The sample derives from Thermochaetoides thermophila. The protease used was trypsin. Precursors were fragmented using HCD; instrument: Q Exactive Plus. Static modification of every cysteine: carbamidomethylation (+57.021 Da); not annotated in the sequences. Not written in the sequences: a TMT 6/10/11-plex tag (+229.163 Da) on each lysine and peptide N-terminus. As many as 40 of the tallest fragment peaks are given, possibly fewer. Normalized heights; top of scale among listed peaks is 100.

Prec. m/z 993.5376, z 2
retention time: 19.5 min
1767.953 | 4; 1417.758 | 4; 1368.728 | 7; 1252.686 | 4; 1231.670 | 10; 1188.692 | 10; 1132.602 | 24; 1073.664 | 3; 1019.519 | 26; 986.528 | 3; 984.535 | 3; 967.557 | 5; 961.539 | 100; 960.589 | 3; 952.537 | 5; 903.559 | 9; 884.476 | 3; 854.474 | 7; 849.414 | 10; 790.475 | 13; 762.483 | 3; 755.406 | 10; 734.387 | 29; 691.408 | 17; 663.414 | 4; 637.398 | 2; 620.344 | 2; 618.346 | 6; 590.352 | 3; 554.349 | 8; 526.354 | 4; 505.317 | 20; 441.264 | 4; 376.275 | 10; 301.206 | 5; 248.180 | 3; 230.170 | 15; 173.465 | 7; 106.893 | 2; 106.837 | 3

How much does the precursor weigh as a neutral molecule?
1985.061 Da, found by subtracting 1.00728 from the m/z and multiplying the difference by 2.

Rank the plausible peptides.
* AM[+15.9949]GLHVIGIDGGDEK (confident, 99%)

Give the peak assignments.
376.28 -> y1 | 505.32 -> y2 | 620.34 -> y3 | 734.39 -> y5 | 849.41 -> y6 | 1019.52 -> y8 | 1132.60 -> y9 | 1231.67 -> y10 | 1368.73 -> y11 | 301.21 -> b1 | 618.35 -> b4 | 755.41 -> b5 | 854.47 -> b6 | 967.56 -> b7 | 1252.69 -> b10 | 441.26 -> b3-CH4SO | 554.35 -> b4-CH4SO | 691.41 -> b5-CH4SO | 790.48 -> b6-CH4SO | 903.56 -> b7-CH4SO | 1073.66 -> b9-CH4SO | 1188.69 -> b10-CH4SO | 1417.76 -> b13-CH4SO | 590.35 -> a4 | 961.54 -> p-CH4SO²⁺ | 984.54 -> p-H2O²⁺ | 230.17 -> cleaved tag

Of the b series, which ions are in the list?
b1, b4, b5, b6, b7 and b10.

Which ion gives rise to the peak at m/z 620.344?
Peak at m/z 620.344, assigned y3: the last 3 residues (DEK), charge 1+.

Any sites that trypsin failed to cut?
Zero.